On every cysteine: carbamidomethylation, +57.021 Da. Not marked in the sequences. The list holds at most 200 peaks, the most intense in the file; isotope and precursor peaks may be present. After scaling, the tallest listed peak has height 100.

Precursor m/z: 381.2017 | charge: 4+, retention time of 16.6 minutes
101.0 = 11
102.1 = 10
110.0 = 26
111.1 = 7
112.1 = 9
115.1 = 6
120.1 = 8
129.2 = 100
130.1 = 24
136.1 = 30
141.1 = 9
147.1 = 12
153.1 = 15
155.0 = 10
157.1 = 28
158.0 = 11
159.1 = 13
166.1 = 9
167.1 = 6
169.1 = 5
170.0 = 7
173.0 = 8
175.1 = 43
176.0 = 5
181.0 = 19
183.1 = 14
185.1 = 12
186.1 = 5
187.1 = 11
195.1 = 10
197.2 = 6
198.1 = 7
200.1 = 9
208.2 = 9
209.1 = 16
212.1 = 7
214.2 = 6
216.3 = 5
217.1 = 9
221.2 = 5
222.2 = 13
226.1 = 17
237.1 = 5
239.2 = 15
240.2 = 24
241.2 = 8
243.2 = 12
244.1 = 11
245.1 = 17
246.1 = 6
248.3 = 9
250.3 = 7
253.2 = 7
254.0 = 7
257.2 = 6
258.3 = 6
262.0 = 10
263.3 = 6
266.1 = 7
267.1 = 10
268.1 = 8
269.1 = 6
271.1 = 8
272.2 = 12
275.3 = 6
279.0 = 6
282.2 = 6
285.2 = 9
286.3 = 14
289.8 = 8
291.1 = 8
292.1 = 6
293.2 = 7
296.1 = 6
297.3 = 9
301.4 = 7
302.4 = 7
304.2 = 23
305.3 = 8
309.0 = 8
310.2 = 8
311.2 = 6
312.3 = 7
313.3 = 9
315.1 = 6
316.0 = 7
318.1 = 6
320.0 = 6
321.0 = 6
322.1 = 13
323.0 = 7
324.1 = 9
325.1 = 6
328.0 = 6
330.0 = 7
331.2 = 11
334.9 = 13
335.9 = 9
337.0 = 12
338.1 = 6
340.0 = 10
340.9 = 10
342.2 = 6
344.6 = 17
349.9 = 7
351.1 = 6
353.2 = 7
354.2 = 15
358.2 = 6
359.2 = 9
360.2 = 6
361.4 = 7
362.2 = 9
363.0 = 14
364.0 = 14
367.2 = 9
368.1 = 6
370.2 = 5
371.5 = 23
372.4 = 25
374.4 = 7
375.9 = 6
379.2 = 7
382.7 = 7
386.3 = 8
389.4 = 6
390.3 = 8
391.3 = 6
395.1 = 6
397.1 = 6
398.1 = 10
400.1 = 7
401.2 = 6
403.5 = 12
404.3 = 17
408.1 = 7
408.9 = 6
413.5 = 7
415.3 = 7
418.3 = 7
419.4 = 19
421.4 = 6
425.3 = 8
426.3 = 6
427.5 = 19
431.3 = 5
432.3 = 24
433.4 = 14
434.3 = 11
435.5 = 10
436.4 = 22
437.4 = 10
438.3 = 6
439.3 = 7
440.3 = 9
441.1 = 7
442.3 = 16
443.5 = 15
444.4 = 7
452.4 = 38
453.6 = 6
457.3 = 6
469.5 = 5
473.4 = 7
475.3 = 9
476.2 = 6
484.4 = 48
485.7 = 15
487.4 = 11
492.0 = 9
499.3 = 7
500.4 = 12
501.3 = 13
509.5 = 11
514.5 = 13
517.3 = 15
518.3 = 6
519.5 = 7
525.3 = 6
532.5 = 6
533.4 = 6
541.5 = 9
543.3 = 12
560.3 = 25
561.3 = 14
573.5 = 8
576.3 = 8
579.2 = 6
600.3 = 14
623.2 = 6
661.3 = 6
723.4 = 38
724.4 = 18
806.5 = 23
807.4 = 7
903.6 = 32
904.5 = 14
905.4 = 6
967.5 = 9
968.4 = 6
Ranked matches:
- LAQKNPM(ox)YQKER (0.99)
Elemental formula: C65H108N20O20S
Theoretical neutral mass: 1520.7769 Da
Precursor mass error: +0.5 ppm
Backbone bonds with an ion: 8 of 11
Source protein: Splicing factor, proline- and glutamine-rich (Sfpq, Q8VIJ6)
Position in protein: 455-466
Species: Mus musculus
Stretches of unproven order: L1-A2, Q3-K4, P6-M7
Assigned peaks:
mz,ion
484.4,y(7)++
175.1,y(1)
723.4,y(5)
136.1,Y immonium
157.1,a(2) or y(1)-H2O
560.3,y(4)
432.3,y(3)
304.2,y(2)
724.4,y(5) isotope
185.1,b(2)
543.3,y(4)-NH3
285.2,a(3)
967.5,y(7)
541.5,y(8)++
968.4,y(7) isotope

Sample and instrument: Species sampled: Mus musculus. Cleaved with trypsin. Fragments were measured at unit resolution, so match them within 0.5 m/z.